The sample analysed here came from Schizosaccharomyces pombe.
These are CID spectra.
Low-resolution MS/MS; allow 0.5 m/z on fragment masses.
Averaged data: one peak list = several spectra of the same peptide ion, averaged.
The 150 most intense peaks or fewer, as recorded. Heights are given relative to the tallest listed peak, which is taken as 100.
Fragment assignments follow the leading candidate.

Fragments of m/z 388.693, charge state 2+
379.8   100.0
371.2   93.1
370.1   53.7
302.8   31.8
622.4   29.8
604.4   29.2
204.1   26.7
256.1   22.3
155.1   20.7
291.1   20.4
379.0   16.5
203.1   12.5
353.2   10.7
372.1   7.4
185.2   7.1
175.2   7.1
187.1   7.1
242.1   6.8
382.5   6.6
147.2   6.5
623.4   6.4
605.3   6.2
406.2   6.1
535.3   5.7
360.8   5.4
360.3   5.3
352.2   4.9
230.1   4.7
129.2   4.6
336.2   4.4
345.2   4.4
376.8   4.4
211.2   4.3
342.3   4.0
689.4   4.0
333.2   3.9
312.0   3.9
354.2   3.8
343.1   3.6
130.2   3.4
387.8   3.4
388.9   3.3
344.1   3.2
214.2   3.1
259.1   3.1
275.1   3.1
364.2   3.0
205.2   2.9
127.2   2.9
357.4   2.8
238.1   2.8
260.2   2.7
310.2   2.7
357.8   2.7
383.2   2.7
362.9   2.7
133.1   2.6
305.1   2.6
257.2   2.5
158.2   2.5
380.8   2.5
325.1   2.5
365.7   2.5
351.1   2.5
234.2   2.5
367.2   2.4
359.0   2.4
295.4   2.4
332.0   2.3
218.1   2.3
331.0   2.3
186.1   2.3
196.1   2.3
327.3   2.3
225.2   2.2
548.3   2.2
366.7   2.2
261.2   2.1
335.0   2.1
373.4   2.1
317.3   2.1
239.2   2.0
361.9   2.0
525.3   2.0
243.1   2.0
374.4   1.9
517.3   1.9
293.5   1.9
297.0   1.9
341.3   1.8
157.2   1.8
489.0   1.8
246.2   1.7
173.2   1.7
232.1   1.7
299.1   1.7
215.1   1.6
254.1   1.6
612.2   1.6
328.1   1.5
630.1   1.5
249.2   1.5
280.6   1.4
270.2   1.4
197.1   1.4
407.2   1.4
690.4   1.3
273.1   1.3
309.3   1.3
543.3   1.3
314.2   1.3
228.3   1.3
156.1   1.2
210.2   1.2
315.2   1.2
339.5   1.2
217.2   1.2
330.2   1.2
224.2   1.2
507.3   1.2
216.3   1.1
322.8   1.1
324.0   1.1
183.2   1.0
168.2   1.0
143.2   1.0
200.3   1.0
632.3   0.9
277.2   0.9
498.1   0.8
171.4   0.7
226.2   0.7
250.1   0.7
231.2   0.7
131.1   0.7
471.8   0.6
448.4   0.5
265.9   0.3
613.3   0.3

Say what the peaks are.
379.8 -> precursor-H2O++; 371.2 -> b4; 302.8 -> y6-H2O++; 622.4 -> y6; 604.4 -> y6-H2O; 204.1 -> y4++; 155.1 -> b2; 353.2 -> b4-H2O; 372.1 -> b4 13C; 242.1 -> b3; 147.2 -> y1; 623.4 -> y6 13C; 535.3 -> y5; 214.2 -> a3; 127.2 -> a2; 234.2 -> y2

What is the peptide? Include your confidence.
GPSETASK
Probability correct: 99%
Could also be: none found

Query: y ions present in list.
y1, y2, y4, y5 and y6.

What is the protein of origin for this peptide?
Ribosome-associated protein oga1 (oga1, O42914), residues 260 to 267.